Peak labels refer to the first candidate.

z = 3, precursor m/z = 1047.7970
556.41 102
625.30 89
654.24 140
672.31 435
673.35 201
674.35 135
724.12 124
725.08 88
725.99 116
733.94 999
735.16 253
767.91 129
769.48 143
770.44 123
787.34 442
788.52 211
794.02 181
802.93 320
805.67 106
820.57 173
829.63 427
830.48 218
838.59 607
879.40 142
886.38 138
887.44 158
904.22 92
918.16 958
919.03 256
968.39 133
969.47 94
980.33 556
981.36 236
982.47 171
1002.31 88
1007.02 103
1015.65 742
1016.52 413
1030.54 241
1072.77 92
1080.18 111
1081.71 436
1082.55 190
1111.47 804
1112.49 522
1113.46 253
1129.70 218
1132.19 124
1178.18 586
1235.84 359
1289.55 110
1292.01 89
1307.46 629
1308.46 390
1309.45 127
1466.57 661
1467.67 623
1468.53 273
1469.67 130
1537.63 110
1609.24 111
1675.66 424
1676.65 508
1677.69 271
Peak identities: [(672.31, "y6"), (787.34, "y7 +D"), (886.38, "y8 +V"), (1111.47, "y10 +PQ"), (556.41, "y10++"), (1466.57, "y13 +PEE"), (733.94, "y13++"), (1537.63, "y14 +A"), (769.48, "y14++"), (918.16, "y17++ +PEA"), (968.39, "y18++ +T"), (1081.71, "y20++ +PE"), (1132.19, "y21++ +T"), (879.40, "b7"), (980.33, "b8 +T"), (1307.46, "b11 +PET"), (802.93, "b14++ +PEA"), (1675.66, "b15 +A"), (838.59, "b15++"), (1015.65, "b18++ +PEE"), (1178.18, "b21++ +PQV"), (1235.84, "b22++ +D"), (1289.55, "b11-H2O"), (794.02, "b14-H2O++"), (1007.02, "b18-H2O++"), (654.24, "y6-H2O or b11++"), (673.35, "y6 isotope"), (788.52, "y7 isotope"), (981.36, "b8 isotope"), (1112.49, "y10 isotope"), (1308.46, "b11 isotope"), (1467.67, "y13 isotope"), (1676.65, "b15 isotope")]
Top hit: RGYDEEETPETPEAAPEEPQVDPEEAAR, very likely, 90%
Molecular formula: C131H197N35O55
Monoisotopic mass: 3140.3694 Da
Intensity explained: 71%
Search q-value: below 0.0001
Measured neutral mass: 3140.369 Da
Order not shown by the fragments: R1-E7, P9-E10, P12-A14, P16-E18, P19-Q20, P23-R28

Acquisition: The sample was sourced from Magallana gigas. The sample: material: gill mitochondria; extract: phosphoprotein-enriched mitochondrial proteins. Proteolytic enzyme: trypsin. Fragment masses are of low resolution, good to about 0.5 m/z.